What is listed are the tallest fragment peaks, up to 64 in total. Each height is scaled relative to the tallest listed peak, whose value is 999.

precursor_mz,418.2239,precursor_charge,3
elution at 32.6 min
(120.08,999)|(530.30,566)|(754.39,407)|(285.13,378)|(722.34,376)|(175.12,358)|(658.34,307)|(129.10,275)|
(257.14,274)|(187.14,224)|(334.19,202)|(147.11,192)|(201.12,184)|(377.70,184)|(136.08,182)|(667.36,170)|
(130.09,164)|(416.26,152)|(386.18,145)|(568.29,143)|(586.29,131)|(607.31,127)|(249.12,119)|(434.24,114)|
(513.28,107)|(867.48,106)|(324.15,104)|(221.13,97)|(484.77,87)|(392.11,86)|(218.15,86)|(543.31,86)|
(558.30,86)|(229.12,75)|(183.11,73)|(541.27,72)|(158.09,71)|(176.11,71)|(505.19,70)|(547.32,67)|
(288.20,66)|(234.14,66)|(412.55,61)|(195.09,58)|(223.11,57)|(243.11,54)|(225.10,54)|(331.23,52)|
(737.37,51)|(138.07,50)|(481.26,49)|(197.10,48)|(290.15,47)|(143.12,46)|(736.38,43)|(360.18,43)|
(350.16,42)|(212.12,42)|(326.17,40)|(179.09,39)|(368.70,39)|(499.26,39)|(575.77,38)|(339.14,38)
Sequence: HFTISHNQIR
Posterior probability: 99%
Mods: none; Elemental formula: C55H85N19O15; Monoisotopic mass: 1251.6473 Da; Backbone bonds with an ion: 9 of 9; Protein match: Ubiquitin-like domain-containing protein (AXG93_285s1340, A0A176VS16); Protein positions: 230-239; Organism: Marchantia polymorpha; Order taken from the database: none
Ion assignments: 120.08 -> imm(F), 158.09 -> y1-NH3, 175.12 -> y1, 183.11 -> internal IS-H2O, 197.10 -> internal SH-CO, 201.12 -> internal IS, 221.13 -> internal FT-CO, 225.10 -> internal SH, 243.11 -> internal NQ, 249.12 -> internal FT, 257.14 -> a2, 285.13 -> b2, 288.20 -> y2, 334.19 -> y5 2+, 339.14 -> internal SHN, 368.70 -> y6-H2O 2+, 377.70 -> y6 2+, 386.18 -> b3, 412.55 -> precursor-NH3 3+, 416.26 -> y3, 481.26 -> b4-H2O, 484.77 -> y8 2+, 499.26 -> b4, 513.28 -> y4-NH3, 530.30 -> y4, 558.30 -> y9 2+, 568.29 -> b5-H2O, 586.29 -> b5, 667.36 -> y5, 736.38 -> y6-H2O, 737.37 -> y6-NH3, 754.39 -> y6, 867.48 -> y7

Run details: Taxonomy: Marchantia polymorpha. Proteins were subjected to digestion with trypsin. Mass spectrometer Orbitrap Exploris 480, fragmentation HCD.